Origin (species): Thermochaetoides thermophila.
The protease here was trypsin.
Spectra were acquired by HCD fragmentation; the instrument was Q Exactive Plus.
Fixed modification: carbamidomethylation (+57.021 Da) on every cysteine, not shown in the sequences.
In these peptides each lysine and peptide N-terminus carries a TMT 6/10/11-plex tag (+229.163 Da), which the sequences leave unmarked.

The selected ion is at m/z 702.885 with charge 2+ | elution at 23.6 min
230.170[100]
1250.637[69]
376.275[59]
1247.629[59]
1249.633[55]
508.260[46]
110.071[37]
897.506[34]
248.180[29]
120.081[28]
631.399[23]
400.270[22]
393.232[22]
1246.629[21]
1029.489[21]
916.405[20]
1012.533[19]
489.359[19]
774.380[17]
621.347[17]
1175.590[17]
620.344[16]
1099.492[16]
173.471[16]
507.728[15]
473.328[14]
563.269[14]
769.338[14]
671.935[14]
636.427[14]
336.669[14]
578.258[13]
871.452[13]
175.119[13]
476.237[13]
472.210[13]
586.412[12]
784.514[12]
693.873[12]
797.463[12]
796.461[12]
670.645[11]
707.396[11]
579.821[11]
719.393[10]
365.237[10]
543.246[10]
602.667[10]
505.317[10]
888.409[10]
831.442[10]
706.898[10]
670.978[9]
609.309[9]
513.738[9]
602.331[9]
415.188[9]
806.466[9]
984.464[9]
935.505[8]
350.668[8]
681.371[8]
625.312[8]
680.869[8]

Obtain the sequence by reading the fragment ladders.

The precursor has m/z 702.885 and charge 2+, which gives a neutral mass of 1403.755 Da.

y series (read from the C-terminus; start 19.018, water plus a proton):
y1 376.275: +357.257 = K(+229.16)
y2 489.359: +113.084 = L/I
y3 636.427: +147.068 = F
y4 796.461: +160.034 = C(+57.02)
y5 897.506: +101.045 = T
y6 1012.533: +115.027 = D
The last y ion falls 392.23 short of MH+, which corresponds to Y with the terminal +229.16

In the b series, reading runs from the N-terminus and begins at a proton (1.007):
b1 393.232: +392.225 = Y with the terminal +229.16
b2 508.260: +115.028 = D
b3 609.309: +101.049 = T
b4 769.338: +160.029 = C(+57.02)
b5 916.405: +147.067 = F
b6 1029.489: +113.084 = L/I
MH+ minus water minus the last b ion: 357.26 = K(+229.16)

The matching peptide is YDTCFLK; 1403.752 Da is its calculated mass. Note that the steps do not separate L from I.

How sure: very strong
Assignments: imm F at 120.081, intact tag at 230.170, a1 at 365.237, y1 at 376.275, b1 at 393.232, y2 at 489.359, b2 at 508.260, b3 at 609.309, y3 at 636.427, p-18^2 at 693.873, b4 at 769.338, y4 at 796.461, y4 isotope at 797.463, a5 at 888.409, y5 at 897.506, b5 at 916.405, y6 at 1012.533, b6 at 1029.489